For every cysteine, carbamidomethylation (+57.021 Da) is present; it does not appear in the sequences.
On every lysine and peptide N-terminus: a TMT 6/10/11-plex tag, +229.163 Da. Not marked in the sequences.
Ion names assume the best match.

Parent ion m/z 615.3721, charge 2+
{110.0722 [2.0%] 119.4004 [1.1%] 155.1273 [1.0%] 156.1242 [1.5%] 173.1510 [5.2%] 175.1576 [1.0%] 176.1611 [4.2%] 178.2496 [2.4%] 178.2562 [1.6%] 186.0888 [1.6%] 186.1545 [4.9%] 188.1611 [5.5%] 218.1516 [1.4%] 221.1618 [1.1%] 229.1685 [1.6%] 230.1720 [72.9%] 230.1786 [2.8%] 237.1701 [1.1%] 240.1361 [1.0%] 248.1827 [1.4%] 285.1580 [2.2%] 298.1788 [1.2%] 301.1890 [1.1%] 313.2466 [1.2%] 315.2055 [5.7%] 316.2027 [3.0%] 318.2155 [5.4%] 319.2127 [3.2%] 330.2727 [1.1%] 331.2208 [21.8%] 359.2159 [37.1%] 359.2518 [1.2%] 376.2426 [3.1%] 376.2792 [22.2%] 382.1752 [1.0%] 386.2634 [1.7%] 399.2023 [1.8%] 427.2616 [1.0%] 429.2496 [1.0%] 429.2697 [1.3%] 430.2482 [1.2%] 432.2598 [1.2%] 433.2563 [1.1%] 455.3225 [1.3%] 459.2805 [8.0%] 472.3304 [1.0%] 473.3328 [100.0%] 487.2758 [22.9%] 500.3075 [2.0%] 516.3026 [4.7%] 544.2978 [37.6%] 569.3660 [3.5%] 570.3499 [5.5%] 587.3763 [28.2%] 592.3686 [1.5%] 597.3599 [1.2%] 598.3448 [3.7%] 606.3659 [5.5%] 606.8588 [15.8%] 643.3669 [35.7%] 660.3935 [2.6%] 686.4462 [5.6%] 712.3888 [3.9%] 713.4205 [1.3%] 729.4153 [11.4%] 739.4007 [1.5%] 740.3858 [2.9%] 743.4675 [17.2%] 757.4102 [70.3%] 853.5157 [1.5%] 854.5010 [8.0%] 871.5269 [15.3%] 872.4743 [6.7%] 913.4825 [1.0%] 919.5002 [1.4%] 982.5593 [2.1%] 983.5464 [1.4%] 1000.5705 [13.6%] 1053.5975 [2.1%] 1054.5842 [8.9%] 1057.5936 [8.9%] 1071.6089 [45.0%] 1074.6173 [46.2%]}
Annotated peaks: 376.2792 [y1] | 473.3328 [y2] | 587.3763 [y3] | 686.4462 [y4] | 743.4675 [y5] | 871.5269 [y6] | 359.2159 [b1] | 487.2758 [b2] | 544.2978 [b3] | 643.3669 [b4] | 757.4102 [b5] | 359.2518 [y1-NH3] | 455.3225 [y2-H2O] | 569.3660 [y3-H2O] | 570.3499 [y3-NH3] | 854.5010 [y6-NH3] | 739.4007 [b5-H2O] | 740.3858 [b5-NH3] | 331.2208 [a1] | 459.2805 [a2] | 516.3026 [a3] | 729.4153 [a5] | 606.3659 [precursor-H2O^2+] | 606.8588 [precursor-NH3^2+] | 186.0888 [int(QG)] | 285.1580 [int(QGV)] | 399.2023 [int(QGVN)] | 230.1720 [intact tag]
Candidates:
* EQGVNPK | secure
Precursor mass error: +9.4 ppm
Backbone bonds with an ion: 6 of 6
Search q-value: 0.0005
Protein's organism: Desulfitobacterium hafniense
Neutral mass: 1228.730 Da
Stretches of unproven order: none

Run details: The sample originates from Desulfitobacterium hafniense DCB-2. Sample conditions: strain: DCB-2; material: cells; extract: OFF-Gel peptide fraction; fraction: 05. Digestion protease: trypsin. The instrument was Orbitrap Fusion Lumos, and the fragmentation method was HCD.